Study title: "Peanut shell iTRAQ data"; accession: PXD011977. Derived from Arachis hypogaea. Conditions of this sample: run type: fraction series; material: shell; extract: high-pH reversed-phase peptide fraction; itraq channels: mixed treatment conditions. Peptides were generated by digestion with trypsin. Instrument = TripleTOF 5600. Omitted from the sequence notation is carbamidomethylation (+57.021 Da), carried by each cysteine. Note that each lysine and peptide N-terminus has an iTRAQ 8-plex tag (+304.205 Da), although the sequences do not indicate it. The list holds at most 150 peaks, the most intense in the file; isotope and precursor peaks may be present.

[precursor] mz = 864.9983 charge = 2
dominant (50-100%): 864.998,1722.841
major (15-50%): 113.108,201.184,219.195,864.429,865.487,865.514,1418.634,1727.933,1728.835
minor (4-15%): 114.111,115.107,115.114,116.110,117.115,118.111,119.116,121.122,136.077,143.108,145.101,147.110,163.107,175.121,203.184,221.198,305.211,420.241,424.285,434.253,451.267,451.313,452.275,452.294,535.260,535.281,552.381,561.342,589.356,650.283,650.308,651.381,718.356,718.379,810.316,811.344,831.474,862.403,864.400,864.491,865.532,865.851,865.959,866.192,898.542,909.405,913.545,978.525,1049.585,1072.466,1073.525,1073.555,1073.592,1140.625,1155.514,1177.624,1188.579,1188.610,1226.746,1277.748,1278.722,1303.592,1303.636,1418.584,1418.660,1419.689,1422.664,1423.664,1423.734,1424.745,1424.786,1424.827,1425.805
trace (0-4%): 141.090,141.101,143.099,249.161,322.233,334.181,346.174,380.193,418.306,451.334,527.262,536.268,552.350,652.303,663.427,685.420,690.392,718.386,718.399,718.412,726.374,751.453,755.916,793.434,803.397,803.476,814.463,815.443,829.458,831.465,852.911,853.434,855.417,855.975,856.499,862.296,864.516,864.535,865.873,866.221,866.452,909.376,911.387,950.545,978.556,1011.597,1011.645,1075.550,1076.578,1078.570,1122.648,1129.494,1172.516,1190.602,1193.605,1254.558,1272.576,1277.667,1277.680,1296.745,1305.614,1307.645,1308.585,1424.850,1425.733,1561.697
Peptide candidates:
- FHELFAQTK | probable, 90%
Monoisotopic mass: 1727.9820 Da
Precursor mass error: +0.0 ppm
Explained intensity: 27%
Order taken from the database: none
Assigned peaks: reporter ion 113.108 | reporter ion 114.111 | reporter ion 115.107 | reporter ion 115.114 | reporter ion 116.110 | reporter ion 117.115 | reporter ion 118.111 | reporter ion 119.116 | reporter ion 121.122 | whole tag 305.211 | a(1) 424.285 | y(1) 451.313 | b(1) 452.275 | a(2) 561.342 | a(3) 690.392 | b(3) 718.379 | y(4) 751.453 | b(4) 831.465 | prec-H2O 2+ 855.975 | prec 2+ 864.998 | y(5) 898.542 | b(5) 978.525 | y(6) 1011.597 | b(6) 1049.585 | y(7)-H2O 1122.648 | y(7) 1140.625 | b(7) 1177.624